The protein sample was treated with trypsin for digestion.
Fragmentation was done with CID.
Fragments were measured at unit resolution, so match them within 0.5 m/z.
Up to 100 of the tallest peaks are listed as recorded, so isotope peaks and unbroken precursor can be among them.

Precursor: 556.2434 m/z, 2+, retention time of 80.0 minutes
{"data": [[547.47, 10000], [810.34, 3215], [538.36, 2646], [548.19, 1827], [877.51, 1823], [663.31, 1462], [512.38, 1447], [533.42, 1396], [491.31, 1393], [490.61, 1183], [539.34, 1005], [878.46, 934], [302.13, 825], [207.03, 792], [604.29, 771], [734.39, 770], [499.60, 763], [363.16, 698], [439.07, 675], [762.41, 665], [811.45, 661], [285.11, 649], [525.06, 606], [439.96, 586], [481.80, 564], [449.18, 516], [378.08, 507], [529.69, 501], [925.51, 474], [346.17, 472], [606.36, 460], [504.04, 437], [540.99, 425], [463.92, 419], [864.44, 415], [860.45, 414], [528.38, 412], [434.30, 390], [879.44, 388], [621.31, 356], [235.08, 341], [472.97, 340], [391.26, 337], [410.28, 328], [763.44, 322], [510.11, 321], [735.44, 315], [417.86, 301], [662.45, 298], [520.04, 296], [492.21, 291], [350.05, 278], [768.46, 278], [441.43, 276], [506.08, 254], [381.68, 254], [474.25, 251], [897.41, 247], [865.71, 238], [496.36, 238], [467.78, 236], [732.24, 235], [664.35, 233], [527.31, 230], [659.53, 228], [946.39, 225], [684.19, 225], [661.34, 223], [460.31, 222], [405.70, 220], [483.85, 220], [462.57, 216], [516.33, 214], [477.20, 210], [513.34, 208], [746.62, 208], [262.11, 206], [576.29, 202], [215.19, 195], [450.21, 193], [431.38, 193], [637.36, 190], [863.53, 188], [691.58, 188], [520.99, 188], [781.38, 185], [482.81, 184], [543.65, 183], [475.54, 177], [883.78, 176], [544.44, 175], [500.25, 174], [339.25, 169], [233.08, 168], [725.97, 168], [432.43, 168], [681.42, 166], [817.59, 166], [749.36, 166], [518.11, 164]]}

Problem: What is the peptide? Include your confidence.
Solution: WDFGDGATSR (prob. 99%)

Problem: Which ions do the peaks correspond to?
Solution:
y2	262.11
y3	363.16
y4	434.30
y5	491.31
y6	606.36
y7	663.31
y8	810.34
b2	302.13
b3	449.18
b5	621.31
y3-NH3	346.17
y5-NH3	474.25
parent-H2O 2+	547.47
parent-NH3 2+	548.19
b3 M+1	450.21
y5 M+1	492.21
y7 M+1	664.35
y8 M+1	811.45

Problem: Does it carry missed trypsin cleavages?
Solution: Count: 0.

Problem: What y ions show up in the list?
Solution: y2, y3, y4, y5, y6, y7 and y8.

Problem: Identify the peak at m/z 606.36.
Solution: The identity of the m/z 606.36 peak is y6: the last 6 residues (DGATSR), charge 1+.